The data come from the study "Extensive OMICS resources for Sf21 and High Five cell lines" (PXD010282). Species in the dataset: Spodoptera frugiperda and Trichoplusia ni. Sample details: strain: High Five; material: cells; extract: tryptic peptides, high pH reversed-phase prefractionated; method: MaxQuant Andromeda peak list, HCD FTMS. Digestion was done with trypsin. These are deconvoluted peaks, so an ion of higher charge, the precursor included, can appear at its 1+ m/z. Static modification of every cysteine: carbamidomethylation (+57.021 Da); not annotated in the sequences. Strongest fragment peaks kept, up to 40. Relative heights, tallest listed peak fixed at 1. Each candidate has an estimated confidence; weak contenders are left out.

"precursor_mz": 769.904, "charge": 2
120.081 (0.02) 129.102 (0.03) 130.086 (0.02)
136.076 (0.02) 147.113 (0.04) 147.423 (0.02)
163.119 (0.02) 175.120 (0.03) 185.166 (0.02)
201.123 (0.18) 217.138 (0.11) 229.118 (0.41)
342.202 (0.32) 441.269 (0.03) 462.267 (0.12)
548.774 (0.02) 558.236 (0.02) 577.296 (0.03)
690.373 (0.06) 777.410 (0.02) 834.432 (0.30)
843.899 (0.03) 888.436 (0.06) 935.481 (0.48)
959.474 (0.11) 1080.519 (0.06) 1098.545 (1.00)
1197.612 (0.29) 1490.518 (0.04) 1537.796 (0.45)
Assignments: imm. Y = 136.08; y1 = 175.12; a2 = 201.12; b2 = 229.12; b3 = 342.20; b4 = 441.27; y4 = 462.27; y5 = 577.30; y6 = 690.37; y7 = 777.41; y8 = 834.43; y9 = 935.48; y10 = 1098.55; y11 = 1197.61
Peptide: DLLVYTGSIDSTVR
Estimated probability: 99%
Also possible: none in contention
PTMs: none; Calculated mass: 1537.7988 Da; Cleavages seen: 10 of 13; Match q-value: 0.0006; Source protein: Elongator complex protein 2 (LOC113504443, A0A7E5WQA6); Residues: 119-132; Taxon: Trichoplusia ni